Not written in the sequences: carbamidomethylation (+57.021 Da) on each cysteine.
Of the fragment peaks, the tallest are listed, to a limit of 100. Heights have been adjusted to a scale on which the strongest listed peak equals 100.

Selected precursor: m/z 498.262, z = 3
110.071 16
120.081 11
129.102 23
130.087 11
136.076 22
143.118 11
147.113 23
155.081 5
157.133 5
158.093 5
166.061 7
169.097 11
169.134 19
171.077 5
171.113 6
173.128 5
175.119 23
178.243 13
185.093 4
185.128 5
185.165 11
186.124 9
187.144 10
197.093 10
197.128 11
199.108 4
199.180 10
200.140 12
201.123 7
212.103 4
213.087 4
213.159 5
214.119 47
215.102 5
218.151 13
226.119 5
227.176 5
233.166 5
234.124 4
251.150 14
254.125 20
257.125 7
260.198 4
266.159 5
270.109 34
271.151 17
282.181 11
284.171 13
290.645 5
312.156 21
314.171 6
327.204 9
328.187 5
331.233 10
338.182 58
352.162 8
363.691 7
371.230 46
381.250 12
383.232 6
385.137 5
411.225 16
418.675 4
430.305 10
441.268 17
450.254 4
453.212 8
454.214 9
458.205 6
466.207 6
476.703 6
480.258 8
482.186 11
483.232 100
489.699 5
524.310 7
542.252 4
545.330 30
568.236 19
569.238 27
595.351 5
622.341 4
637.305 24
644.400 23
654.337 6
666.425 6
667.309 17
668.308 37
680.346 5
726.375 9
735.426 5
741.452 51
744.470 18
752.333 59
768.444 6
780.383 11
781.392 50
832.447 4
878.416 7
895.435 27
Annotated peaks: y1 +K = 147.113, y2 +A = 218.151, y3 +L = 331.233, y4 +V = 430.305, y5 +D = 545.330, y6 +V = 644.400, y7 +P = 741.452, y7++ = 371.230, b2 +NR = 271.151, b4 +PD = 483.232, b5++ +P = 290.645, b6 +G = 637.305, b7 +D = 752.333, y1-H2O = 129.102, y1-NH3 = 130.087, y2-H2O = 200.140, y2-NH3 = 201.123, b2-NH3 = 254.125, b4-NH3 = 466.207, int. DPG = 270.109, int. DPV = 312.156, int. VDV = 314.171, int. DVL = 328.187, int. DPGD = 385.137, int. PVDV = 411.225, int. PDPGD = 482.186, int. PVDVL = 524.310
Best match: NRPDPGDPVDVLAK, high, 99%
Modifications: none | Calculated mass: 1491.7682 Da | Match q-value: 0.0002 | Observed mass: 1491.764 Da | Specificity: one end was not made by the enzyme | Residues the ladder does not order: N1-R2, P3-D4

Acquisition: The sample was obtained from Moorella thermoacetica ATCC 39073. Recorded for this sample: strain: ATCC 39073. The digest was prepared with trypsin. The fragmentation method was HCD, and the measurements were made on Orbitrap Fusion Lumos.